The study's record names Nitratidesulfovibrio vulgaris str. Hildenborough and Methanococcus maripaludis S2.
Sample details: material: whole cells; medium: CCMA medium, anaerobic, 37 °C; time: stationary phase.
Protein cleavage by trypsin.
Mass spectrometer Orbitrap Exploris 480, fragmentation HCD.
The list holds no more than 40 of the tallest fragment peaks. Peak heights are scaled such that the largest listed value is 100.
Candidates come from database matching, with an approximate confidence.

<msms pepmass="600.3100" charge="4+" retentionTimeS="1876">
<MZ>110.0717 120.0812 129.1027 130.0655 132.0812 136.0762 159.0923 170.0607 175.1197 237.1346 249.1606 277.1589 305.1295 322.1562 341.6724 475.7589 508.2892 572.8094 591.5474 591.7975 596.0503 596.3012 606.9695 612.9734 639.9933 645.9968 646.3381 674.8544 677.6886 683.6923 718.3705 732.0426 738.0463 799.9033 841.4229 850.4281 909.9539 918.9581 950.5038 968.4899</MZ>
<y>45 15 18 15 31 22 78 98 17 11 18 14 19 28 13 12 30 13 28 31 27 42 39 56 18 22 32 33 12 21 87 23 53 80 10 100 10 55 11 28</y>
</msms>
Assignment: WYIVHTYSGFENRVEQTIR, confident, 99%
Backbone bonds with an ion: 12 of 18; Protein match: Transcription termination/antitermination protein NusG (nusG, Q727D2); Residues: 12-30; Taxon: Nitratidesulfovibrio vulgaris; Residues the ladder does not order: N12-I18
Interpreted peaks: imm. H = 110.0717 | imm. F = 120.0812 | imm. Y = 136.0762 | imm. W = 159.0923 | y1 = 175.1197 | VH internal = 237.1346 | a2 = 322.1562 | y8 2+ = 508.2892 | y9 2+ = 572.8094 | p-NH3 4+ = 596.0503 | p-NH3 4+ isotope = 596.3012 | y15 3+ = 612.9734 | y16 3+ = 645.9968 | y10 2+ = 646.3381 | y11 2+ = 674.8544 | y17 3+ = 683.6923 | y12 2+ = 718.3705 | y18 3+ = 738.0463 | y13 2+ = 799.9033 | y14-H2O 2+ = 841.4229 | y14 2+ = 850.4281 | y15-H2O 2+ = 909.9539 | y15 2+ = 918.9581 | y16 2+ = 968.4899